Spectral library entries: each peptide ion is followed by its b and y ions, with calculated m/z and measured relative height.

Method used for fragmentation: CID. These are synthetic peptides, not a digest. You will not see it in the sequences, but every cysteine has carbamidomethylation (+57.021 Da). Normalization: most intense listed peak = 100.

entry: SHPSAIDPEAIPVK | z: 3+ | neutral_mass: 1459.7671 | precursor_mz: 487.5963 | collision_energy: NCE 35
  peak_mz      Int. assignment
=============================
  377.229       100     y7 2+
  708.331        35        b7
  354.669        19     b7 2+
  434.742        12     y8 2+
  753.451        10        y7
  593.304         9        b6
  527.355         6        y5
  343.234         5        y3
  456.318         5        y4
  467.717         5     b9 2+
  503.235         5    b10 2+
  559.777         5    b11 2+
  403.196         3     b8 2+
  657.838         3    b13 2+
  297.156         2     b6 2+
  618.845         2    y12 2+
  656.398         2        y6
  328.703         1     y6 2+
  608.304         1    b12 2+
  868.477         1        y8

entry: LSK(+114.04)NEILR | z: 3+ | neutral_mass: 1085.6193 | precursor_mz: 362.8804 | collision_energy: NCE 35
  peak_mz      Int. assignment
=============================
  288.203       100        y2
  343.677        92     b5 2+
  487.275        74     y7 2+
  401.287        52        y3
  400.219        26     b6 2+
  443.759        23     y6 2+
  201.123        13        b2
  686.347        11        b5
  175.119         8        y1
  279.156         8     b4 2+
  530.330         8        y4
  443.261         7        b3
  322.690         6     y5 2+
  456.761         5     b7 2+
  557.304         4        b4
  265.668         3     y4 2+
  222.134         1     b3 2+
  644.373         1        y5

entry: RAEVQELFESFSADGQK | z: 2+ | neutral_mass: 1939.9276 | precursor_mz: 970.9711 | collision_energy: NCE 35
  peak_mz      Int. assignment
=============================
 1609.749       100       b14
 1102.553        65        b9
  839.389        44        y8
  826.442        42        b7
  713.358        37        b6
 1336.653        35       b11
  332.193        34        y3
  605.289        23        y6
 1189.585        21       b10
 1494.722        20       b13
 1115.500        19       y10
 1228.584        16       y11
  752.357        15        y7
 1423.685        15       b12
  584.315        13        b5
 1794.829        12       b16
  447.220        11        y4
  518.257        10        y5
 1666.771         8       b15
  357.188         7        b3
 1584.754         7       y14
 1357.627         6       y12
  456.257         5        b4
  712.346         5    b12 2+
  973.510         4        b8
  487.259         3     b8 2+
  551.780         3     b9 2+
  668.830         3    b11 2+
  833.889         3    b15 2+
  897.918         3    b16 2+
 1485.686         3       y13
  595.296         2    b10 2+
  743.346         2    y13 2+
  747.865         2    b13 2+
  805.378         2    b14 2+
 1713.797         2       y15
 1784.834         2       y16
  857.402         1    y15 2+

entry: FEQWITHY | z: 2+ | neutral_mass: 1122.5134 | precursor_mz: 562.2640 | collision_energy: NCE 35
  peak_mz      Int. assignment
=============================
  847.410       100        y6
  719.351        95        y5
  533.272        67        y4
  277.118        62        b2
  420.188        58        y3
  405.177        37        b3
  471.727        34     b7 2+
  424.208        26     y6 2+
  591.256        24        b4
  704.340        23        b5
  319.140        18        y2
  942.447        16        b7
  182.081         8        y1
  805.388         7        b6
  976.452         7        y7
  488.730         2     y7 2+

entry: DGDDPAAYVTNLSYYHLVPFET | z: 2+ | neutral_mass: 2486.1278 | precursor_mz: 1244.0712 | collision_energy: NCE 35
  peak_mz      Int. assignment
=============================
 1994.913       100       b18
  493.229        72        y4
 1184.542        29    b21 2+
 1583.774        27       y13
 1168.567        19        y9
  904.368        18        b9
 1682.842        17       y14
 1005.416        15       b10
  805.300        14        b8
 1043.020        14    y18 2+
 1368.683        13       y11
 1482.638        13       b14
 1255.599        12       y10
 1845.906        12       y15
  642.237        10        b7
 1119.459         9       b11
 1232.543         9       b12
  997.960         8    b18 2+
 1319.575         8       b13
  842.441         6        y7
  571.199         4        b6
 1046.487         4    b19 2+
 1186.558         4    y21 2+
 1895.845         4       b17
 1916.943         4       y16
  592.298         3        y5
 1645.702         3       b15
  948.426         1    b17 2+

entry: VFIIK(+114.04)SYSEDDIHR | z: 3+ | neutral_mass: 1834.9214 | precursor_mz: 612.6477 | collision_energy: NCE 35
  peak_mz      Int. assignment
=============================
  795.400       100    y12 2+
  682.315        26    y10 2+
  738.857        26    y11 2+
  868.934        14    y13 2+
  247.144        11        b2
  561.247        11     y9 2+
  360.228         6        b3
  591.314         6     b9 2+
  655.316         4        y5
  715.450         4        b5
  871.390         4        y7
  425.262         3        y3
  540.289         3        y4
  648.827         3    b10 2+
  831.412         3    b13 2+
  312.178         2        y2
  436.199         2     y7 2+
  473.312         2        b4
  483.276         2     b7 2+
  517.731         2     y8 2+
  526.792         2     b8 2+
  706.341         2    b11 2+
  784.358         2        y6
  802.482         2        b6
 1121.486         2        y9
  213.135         1     y3 2+
  392.683         1     y6 2+
  762.883         1    b12 2+
  965.545         1        b7

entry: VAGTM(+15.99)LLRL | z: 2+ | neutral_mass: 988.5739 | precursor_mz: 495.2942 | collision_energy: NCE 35
  peak_mz      Int. assignment
=============================
  819.476       100        y7
  429.747        98     b8 2+
  401.287        74        y3
  288.203        49        y2
  410.241        38     y7 2+
  661.407        26        y5
  445.760        24     y8 2+
  702.385        24        b7
  514.371        22        y4
  171.113        16        b2
  890.513        16        y8
  331.207         9     y5 2+
  476.217         9        b5
  762.454         9        y6
  589.301         7        b6
  329.182         6        b4
  858.487         6        b8
  381.731         5     y6 2+
  228.134         4        b3

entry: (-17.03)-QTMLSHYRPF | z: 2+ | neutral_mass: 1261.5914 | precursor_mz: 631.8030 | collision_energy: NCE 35
  peak_mz      Int. assignment
=============================
  582.303       100        y4
  806.394        92        y6
  719.362        76        y5
 1000.467        55        b8
  419.240        34        y3
  500.737        33     b8 2+
  263.139        30        y2
  403.701        28     y6 2+
  360.185        26     y5 2+
  681.302        24        b6
  844.366        24        b7
  344.127        21        b3
  544.244        18        b5
  460.243        16     y7 2+
  525.763        14     y8 2+
  457.212        10        b4
  549.263        10     b9 2+
  919.478         7        y7

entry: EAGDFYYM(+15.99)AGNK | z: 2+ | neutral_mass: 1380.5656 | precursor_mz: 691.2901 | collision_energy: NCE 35
  peak_mz      Int. assignment
=============================
  862.376       100        y7
  699.313        85        y6
  536.250        48        y5
 1009.445        30        y8
  389.214        29        y4
  591.250        25    y10 2+
  683.267        17        b6
  505.226        16     y8 2+
  318.177        14        y3
  520.204        14        b5
  846.330        13        b7
 1181.493        13       y10
  562.740        10     y9 2+
  373.135         9        b4
  993.366         7        b8
  258.108         6        b3
  431.692         6     y7 2+
  261.156         5        y2
 1064.403         5        b9
 1121.424         5       b10
 1124.472         5        y9
 1235.467         5       b11
  201.087         2        b2
  350.160         2     y6 2+
 1252.530         1       y11